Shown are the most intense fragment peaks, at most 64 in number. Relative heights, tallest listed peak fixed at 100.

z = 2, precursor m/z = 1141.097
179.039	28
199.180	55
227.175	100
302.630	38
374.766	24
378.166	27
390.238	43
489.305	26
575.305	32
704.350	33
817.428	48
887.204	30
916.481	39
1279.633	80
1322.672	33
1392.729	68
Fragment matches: 575.305 -> y5+; 704.350 -> y6+; 817.428 -> y7+; 916.481 -> y8+; 1279.633 -> y11+; 1392.729 -> y12+; 227.175 -> b2+; 390.238 -> b3+; 489.305 -> b4+; 199.180 -> a2+; 378.166 -> int YVD
Match: LIYVDDGILSFEVLEVVDDK (high, 90%)
Modifications: none
Calculated monoisotopic mass: 2280.1777 Da
Explained intensity: 78%
Bonds covered: 9 of 19
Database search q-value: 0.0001
Protein: Pyruvate kinase (ASPBRDRAFT_29814, A0A1L9UMT3)
Position in protein: 156-175
Species: Aspergillus brasiliensis
Residues whose order the peaks leave open: D5-I8, S10-E12, V16-K20

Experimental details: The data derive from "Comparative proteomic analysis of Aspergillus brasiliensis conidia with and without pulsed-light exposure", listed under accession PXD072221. Derived from Aspergillus brasiliensis CBS 101740. The sample: strain: CBS 101740; material: conidia; treatment: pulsed light; dose: 1.24 J/cm2. The peptides result from digestion with trypsin. Instrument: Q Exactive HF.